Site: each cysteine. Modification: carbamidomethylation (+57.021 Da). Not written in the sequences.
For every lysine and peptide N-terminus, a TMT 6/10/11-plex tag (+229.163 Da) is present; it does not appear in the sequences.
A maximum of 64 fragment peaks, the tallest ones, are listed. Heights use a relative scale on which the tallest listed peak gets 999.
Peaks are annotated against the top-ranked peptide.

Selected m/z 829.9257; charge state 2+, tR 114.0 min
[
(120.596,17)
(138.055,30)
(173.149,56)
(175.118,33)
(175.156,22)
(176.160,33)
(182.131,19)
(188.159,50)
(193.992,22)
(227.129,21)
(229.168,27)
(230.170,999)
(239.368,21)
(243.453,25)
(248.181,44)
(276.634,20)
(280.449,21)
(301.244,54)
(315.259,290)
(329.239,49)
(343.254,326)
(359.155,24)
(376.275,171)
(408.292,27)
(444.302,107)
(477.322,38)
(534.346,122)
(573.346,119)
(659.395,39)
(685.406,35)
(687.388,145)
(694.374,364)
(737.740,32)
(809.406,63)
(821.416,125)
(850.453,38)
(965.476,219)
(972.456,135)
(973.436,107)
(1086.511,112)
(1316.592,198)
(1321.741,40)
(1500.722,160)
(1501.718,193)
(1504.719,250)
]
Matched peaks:
376.275 y1
477.322 y2
534.346 y3
694.374 y4
809.406 y5
972.456 y6
1086.511 y7
1316.592 y9
343.254 b1
444.302 b2
573.346 b3
687.388 b4
850.453 b5
965.476 b6
315.259 a1
659.395 a4
821.416 precursor-NH3^2+
230.170 intact tag
Suggested sequence: ITENYDCGTK
Estimated probability: 99%
Mods: only the fixed ones
Chemical formula: C65[13C]8H117N15[15N]2O24S
Calculated monoisotopic mass: 1657.8387 Da
Backbone bonds with an ion: 9 of 9
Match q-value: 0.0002
Source protein: ATP-binding cassette sub-family F member 3 (ABCF3, Q9NUQ8)
Location: 96-105
Measured neutral mass: 1657.837 Da
Order taken from the database: none

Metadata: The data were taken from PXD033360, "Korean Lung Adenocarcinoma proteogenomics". Origin (species): Homo sapiens. Recorded for this sample: material: lung tissue; clinical group: never-smoker lung adenocarcinoma without EGFR or ALK alteration; extract: tryptic peptides, high-pH reversed-phase fraction, global proteome; fraction: 9. The digesting enzyme was trypsin. Instrument and fragmentation method: Q Exactive, HCD.